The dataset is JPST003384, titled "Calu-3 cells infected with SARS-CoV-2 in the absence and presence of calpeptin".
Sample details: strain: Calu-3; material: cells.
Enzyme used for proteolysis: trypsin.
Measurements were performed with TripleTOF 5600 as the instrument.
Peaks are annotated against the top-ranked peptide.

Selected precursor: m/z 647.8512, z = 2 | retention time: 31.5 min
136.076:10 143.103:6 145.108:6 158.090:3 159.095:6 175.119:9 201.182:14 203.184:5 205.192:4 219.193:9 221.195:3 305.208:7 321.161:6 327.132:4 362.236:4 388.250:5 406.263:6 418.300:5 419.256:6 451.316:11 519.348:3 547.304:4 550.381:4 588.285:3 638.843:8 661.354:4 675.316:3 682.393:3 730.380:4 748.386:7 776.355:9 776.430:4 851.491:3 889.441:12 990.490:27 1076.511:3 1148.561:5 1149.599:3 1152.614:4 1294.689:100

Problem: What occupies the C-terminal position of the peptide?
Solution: R, that is, arginine.

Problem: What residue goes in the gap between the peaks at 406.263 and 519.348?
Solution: The two peaks differ by 113.085; this matches leucine or isoleucine (L/I), residue mass 113.084.

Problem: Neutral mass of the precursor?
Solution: 1293.688 Da, i.e. (m/z − 1.00728) × 2.

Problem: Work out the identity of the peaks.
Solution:
136.08	immonium Y
158.09	y1-NH3
175.12	y1
321.16	y2-NH3
406.26	b1
519.35	b2
588.29	y4
638.84	p-H2O(2+)
675.32	y5
776.36	y6
776.43	b5-H2O
889.44	y7

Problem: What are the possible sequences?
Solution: {"[iTRAQ8plex]-TITSSYYR": "confident, 99%"}

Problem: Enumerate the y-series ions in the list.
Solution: y1, y4, y5, y6 and y7.

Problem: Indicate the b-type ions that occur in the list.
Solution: b1 and b2.